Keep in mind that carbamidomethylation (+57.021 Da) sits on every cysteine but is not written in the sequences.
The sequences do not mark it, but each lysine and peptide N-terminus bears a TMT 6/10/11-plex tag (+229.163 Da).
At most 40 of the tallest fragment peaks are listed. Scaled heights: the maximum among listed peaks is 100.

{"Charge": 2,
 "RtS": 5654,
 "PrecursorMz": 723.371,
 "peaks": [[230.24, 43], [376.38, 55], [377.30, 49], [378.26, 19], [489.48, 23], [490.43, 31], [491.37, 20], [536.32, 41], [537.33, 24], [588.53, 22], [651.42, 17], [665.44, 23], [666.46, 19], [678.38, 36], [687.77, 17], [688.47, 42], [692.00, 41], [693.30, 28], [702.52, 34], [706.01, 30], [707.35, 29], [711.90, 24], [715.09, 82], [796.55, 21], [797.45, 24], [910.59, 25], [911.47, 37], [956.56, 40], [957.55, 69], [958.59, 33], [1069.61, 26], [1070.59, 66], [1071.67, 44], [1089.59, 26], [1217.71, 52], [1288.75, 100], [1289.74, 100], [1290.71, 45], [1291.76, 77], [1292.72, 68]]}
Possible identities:
1. FICMECK | very strong, 99%
Modifications: only the fixed ones; Formula: C57[13C]8H106N12[15N]2O16S3; Monoisotopic mass: 1444.7282 Da; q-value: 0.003; Organism: Homo sapiens; Neutral mass: 1444.727 Da; Order not shown by the fragments: none
Fragment matches:
376.38 → y1
490.43 → b2
536.32 → y2
665.44 → y3
796.55 → y4
910.59 → b5
956.56 → y5
1069.61 → y6
1070.59 → b6
1071.67 → b6 13C

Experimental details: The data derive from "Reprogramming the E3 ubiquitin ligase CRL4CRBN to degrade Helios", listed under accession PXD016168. Source organism: Homo sapiens. Protease: trypsin. The instrument in this experiment was Orbitrap Fusion Lumos; ions were fragmented by CID. Expect fragment mass errors of up to 0.5 m/z.